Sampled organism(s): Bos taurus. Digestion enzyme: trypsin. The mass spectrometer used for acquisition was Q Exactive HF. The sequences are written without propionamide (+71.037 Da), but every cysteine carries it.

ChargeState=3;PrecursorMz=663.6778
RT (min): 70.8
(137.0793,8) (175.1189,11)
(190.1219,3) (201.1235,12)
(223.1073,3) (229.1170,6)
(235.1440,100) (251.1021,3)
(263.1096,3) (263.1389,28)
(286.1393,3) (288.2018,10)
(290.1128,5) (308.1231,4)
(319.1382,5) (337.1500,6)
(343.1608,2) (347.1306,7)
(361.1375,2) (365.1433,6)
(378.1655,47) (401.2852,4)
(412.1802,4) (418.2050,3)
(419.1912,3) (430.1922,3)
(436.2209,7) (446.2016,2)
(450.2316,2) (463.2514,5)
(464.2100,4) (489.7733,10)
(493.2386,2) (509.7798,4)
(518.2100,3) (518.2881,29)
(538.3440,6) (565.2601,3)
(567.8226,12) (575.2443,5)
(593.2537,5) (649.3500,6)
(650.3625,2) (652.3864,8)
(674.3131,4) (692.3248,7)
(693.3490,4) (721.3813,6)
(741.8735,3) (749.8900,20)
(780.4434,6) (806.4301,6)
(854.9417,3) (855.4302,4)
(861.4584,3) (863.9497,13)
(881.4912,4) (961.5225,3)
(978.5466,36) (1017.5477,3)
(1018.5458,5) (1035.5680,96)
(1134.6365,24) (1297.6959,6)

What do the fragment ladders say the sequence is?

Neutral mass 1988.012 Da (precursor m/z 663.6778, 3+).

y ions: C-terminus first, starting mass water plus a proton (19.018):
y1 175.1189: +156.1011 = R
y2 288.2018: +113.0829 = L/I
y3 401.2852: +113.0834 = L/I
y4 538.3440: +137.0588 = H
y5 652.3864: +114.0424 = N
y6 780.4434: +128.0570 = Q
y7 881.4912: +101.0478 = T
y8 978.5466: +97.0554 = P
y9 1035.5680: +57.0214 = G
y10 1134.6365: +99.0685 = V
y11 1297.6959: +163.0594 = Y
Step from the last y ion to MH+: 691.32 = a gap of unknown composition

b fragments, read from the N-terminus, starting with one proton (1.007):
b2 263.1389: +262.1316 = a gap that may be V + Y (this step gives no order)
b3 378.1655: +115.0266 = D
b ion 692.3248: +314.1593 = a gap that may be K + W (this step gives no order)

The steps fix {262.1316}D{314.1593}YVGPTQNHLLR, where a mass stands for residues that they leave open. Mass does not tell L from I, so L stands for either.

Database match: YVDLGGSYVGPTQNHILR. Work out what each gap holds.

YV accounts for the 262.1316 gap (calc. 262.132).
LGGS accounts for the 314.1593 gap (calc. 314.159).
Total: 1988.012 Da calculated, 1988.012 Da from the precursor.

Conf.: 99%
Marked peaks: y1 (175.1189), int(DL-CO) (201.1235), int(SY-CO) (223.1073), int(DL) (229.1170), a2 (235.1440), int(SY) (251.1021), b2 (263.1389), int(DLG) (286.1393), y2 (288.2018), int(GSY-H2O) (290.1128), int(GSY) (308.1231), int(DLGG) (343.1608), int(GGSY) (365.1433), b3 (378.1655), y3 (401.2852), y8++ (489.7733), y9-NH3++ (509.7798), y9++ (518.2881), y4 (538.3440), y10++ (567.8226), y11++ (649.3500), y5 (652.3864), b7-H2O (674.3131), b7 (692.3248), y13++ (721.3813), y14++ (749.8900), y6 (780.4434), y15++ (806.4301), y16-H2O++ (854.9417), y16-NH3++ (855.4302), y16++ (863.9497), y7 (881.4912), y8-NH3 (961.5225), y8 (978.5466), y9-H2O (1017.5477), y9-NH3 (1018.5458), y9 (1035.5680), y10 (1134.6365), y11 (1297.6959)